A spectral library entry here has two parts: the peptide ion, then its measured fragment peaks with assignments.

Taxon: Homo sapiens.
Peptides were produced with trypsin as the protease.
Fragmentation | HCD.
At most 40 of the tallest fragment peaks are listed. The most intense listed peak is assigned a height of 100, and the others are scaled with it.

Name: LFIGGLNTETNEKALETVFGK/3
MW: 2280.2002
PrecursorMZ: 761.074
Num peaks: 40
101.0713 9
120.0808 79 immonium F
129.1021 15 y1-H2O
136.0755 19
137.1161 8
143.1176 14 int(IG-CO)
147.1123 9 y1
159.0910 8
171.1125 13 int(IG)
173.1281 6 int(TV-CO)
186.1232 9 y2-H2O
187.1434 8
199.1801 6
200.1394 10 int(KA)
201.1232 8 int(TV)
204.1339 13 y2
214.1178 8
215.1388 12
228.1338 14 int(LN)
233.1644 100 a2
242.1492 7
261.1593 80 b2
327.2020 6
341.2198 6 int(IGGL)
351.2023 22 y3
551.3199 6 y5
674.3563 7 y19^3+
680.4540 13
781.4954 9
783.9055 6 y14^2+
784.4037 7 y14^2+ iso1
840.9257 15 y15^2+
864.4859 6 y8
907.5273 9
925.9767 14 y17^2+
945.9748 6 y18-NH3^2+
954.4874 52 y18^2+
999.5162 6
1002.5201 5 y19-NH3^2+
1011.0309 35 y19^2+
Est. probability: 99%

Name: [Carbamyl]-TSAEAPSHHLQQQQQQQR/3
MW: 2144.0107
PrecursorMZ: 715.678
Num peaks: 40
127.0503 14
131.0818 10 int(SA-CO)
145.0609 23 b1
159.0765 18 int(SA)
171.0766 16
175.1192 21 y1
196.0717 46
201.0871 29 int(AE)
214.0825 53 b2-H2O
242.1134 17
272.1244 9 int(AEA)
285.1197 48 b3-H2O
288.1195 20 int(SAE)
303.1302 37 b3
322.1501 9 int(PSH)
431.2379 14 y3
432.1718 20 b4
459.2084 13 int(PSHH)
559.2962 17 y4
572.2916 15 int(PSHHL)
661.3396 32 y10^2+
687.3534 26 y5
729.8700 33 y11^2+
773.3846 20 y12^2+
813.3995 31 y13-NH3^2+
815.4122 29 y6
821.9117 100 y13^2+
848.9184 11 y14-NH3^2+
857.4310 57 y14^2+
912.9505 14 y15-H2O^2+
913.4444 27 y15-NH3^2+
921.9503 21 y15^2+
943.4728 30 y7
948.9550 10 y16-NH3^2+
957.4683 25 y16^2+
1000.9882 24 y17^2+
1054.5101 11 y8-NH3
1071.5306 50 y8
1184.6117 53 y9
1321.6714 44 y10
Est. probability: 99%